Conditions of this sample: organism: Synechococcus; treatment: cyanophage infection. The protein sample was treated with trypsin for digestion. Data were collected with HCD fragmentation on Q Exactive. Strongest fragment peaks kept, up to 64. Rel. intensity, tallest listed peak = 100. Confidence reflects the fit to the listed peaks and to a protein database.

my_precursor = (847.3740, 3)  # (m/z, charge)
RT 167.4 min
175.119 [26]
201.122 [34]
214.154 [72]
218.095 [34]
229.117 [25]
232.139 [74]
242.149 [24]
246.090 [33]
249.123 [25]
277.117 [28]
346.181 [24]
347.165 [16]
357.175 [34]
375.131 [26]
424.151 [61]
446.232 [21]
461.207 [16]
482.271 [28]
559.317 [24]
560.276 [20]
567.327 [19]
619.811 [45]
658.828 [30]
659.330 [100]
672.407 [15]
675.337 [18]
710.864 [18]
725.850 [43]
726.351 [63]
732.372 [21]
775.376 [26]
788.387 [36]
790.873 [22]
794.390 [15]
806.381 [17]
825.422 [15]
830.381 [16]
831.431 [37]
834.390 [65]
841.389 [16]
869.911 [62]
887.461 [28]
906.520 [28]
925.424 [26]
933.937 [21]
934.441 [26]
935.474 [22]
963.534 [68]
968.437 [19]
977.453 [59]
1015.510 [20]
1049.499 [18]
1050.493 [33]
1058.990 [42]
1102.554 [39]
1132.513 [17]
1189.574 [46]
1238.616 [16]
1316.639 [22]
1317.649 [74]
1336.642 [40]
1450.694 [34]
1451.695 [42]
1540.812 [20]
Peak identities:
232.139,y2
963.534,y8
834.390,y15^2
869.911,y16^2
424.151,b3
977.453,y18^2
1058.990,y19^2
482.271,y8^2
277.117,b2
934.441,y17^2+i
175.119,y1
925.424,y17-17^2
249.123,a2
559.317,y5
790.873,y14^2
446.232,y4
933.937,y17^2
567.327,y10^2
710.864,y13^2
1132.513,y20^2
347.165,y3
672.407,y6
Peptide call: FEM[Oxidation]YSQASC[Carbamidomethyl]GDDGLPH[Carbamidomethyl]LIVDGR (75%)